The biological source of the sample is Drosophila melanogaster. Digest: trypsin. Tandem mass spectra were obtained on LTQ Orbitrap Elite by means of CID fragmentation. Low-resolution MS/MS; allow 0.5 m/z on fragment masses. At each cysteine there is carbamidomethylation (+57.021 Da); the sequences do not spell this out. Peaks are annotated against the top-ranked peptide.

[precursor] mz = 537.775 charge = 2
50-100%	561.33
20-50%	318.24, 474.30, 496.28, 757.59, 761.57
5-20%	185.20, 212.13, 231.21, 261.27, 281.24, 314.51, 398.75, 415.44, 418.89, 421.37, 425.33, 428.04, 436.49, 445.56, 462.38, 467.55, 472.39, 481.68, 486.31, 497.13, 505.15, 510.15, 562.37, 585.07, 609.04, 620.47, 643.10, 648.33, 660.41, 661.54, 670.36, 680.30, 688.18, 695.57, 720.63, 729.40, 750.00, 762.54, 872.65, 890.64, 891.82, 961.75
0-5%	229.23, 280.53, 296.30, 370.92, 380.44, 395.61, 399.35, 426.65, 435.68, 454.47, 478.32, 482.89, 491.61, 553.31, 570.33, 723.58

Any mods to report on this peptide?
No modification to report.

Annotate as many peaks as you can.
b2+ (185.20) | b3-H2O+ (296.30) | y3+ (318.24) | b4+ (415.44) | b8++ (428.04) | y9-H2O++ (472.39) | y4+ (474.30) | b5-H2O+ (496.28) | b5-H2O+ M+1 (497.13) | y5+ (561.33) | y5+ M+1 (562.37) | y6+ (660.41) | y6+ M+1 (661.54) | b7+ (757.59) | y7+ (761.57) | y7+ M+1 (762.54) | y8-H2O+ (872.65) | y8+ (890.64) | y8+ M+1 (891.82)

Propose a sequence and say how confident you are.
LAETVSRPSD (near certain)